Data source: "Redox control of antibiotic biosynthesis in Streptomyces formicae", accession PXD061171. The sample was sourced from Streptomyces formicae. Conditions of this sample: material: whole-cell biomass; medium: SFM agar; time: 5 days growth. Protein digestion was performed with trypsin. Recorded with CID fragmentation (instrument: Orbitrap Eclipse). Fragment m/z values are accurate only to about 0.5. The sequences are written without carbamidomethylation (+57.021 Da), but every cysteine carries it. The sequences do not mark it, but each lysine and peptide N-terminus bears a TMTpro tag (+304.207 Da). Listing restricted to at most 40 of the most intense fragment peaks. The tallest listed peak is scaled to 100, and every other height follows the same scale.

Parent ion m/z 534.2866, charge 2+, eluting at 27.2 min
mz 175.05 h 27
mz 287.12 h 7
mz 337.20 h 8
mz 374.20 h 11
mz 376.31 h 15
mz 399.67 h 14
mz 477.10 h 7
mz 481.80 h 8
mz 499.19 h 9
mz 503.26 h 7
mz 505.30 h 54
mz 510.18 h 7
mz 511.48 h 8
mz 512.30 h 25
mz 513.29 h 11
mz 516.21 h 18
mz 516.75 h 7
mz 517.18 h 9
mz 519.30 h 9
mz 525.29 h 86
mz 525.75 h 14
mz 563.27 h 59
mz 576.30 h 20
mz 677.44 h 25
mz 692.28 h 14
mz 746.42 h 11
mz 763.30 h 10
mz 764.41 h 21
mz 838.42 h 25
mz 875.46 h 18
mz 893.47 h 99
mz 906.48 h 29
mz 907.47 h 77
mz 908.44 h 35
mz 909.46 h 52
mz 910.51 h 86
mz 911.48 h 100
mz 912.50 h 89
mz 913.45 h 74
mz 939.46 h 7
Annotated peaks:
175.05	y1+ +R
563.27	y5+
692.28	y6+ +E
376.31	b1+ +A
505.30	b2+ +E
576.30	b3+ +A
677.44	b4+ +T
764.41	b5+ +S
893.47	b6+ +E
287.12	y2-NH3+
374.20	y3-NH3+
746.42	b5-H2O+
875.46	b6-H2O+
525.29	prec-H2O++
What it could be:
  AEATSER	very strong, 99%
Mods: only the fixed ones
Error: +0.7 ppm
Share of listed intensity explained: 39%
Bond coverage: 6 of 6
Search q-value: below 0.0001
Order not fixed by the main ion series: none